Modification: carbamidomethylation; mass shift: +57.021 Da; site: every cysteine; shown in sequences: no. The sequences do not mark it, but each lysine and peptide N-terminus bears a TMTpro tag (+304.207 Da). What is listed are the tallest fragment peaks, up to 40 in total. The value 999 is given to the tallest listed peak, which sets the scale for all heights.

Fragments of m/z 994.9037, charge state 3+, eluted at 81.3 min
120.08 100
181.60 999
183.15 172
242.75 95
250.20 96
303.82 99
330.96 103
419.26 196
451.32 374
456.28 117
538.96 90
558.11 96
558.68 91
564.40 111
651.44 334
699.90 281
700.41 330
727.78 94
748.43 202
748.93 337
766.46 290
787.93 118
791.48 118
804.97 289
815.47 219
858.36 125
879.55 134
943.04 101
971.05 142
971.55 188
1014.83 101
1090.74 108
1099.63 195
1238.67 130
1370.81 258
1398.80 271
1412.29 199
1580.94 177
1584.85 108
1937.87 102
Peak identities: y1 +K (451.32), y2 +L (564.40), y3 +S (651.44), y4 +D (766.46), y5 +I (879.55), y7 +GY (1099.63), b1 +N (419.26), b10 (1398.80), b10++ (699.90), b11++ +P (748.43), b12++ +I (804.97), b15++ +FQG (971.05), b5-NH3 (815.47), a10 (1370.81), Imm-F (120.08), b10++ isotope (700.41), b11++ isotope (748.93), b15++ isotope (971.55)
What it could be:
#1 NVGTRPINLEPIFQGYIDSLK (0.99)
Modified residues: only the fixed ones | Formula: C124[13C]14H222N30[15N]4O38 | Calculated monoisotopic mass: 2981.6835 Da | Precursor error: +1.9 ppm | Bond coverage: 11 of 20 | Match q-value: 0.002 | Protein match: Keratin, type II cytoskeletal 2 epidermal (KRT2, P35908) | Location: 217-237 | Protein's organism: Homo sapiens | Observed mass: 2981.689 Da | Specificity: one end was not made by the enzyme

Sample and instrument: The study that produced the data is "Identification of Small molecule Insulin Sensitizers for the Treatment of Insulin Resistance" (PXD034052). Taxonomy: Mus musculus. Recorded for this sample: multiplex: pooled TMTpro-16plex channels of mixed experimental conditions. Peptides were generated by digestion with trypsin. Tandem mass spectra were obtained on Orbitrap Eclipse by means of HCD fragmentation.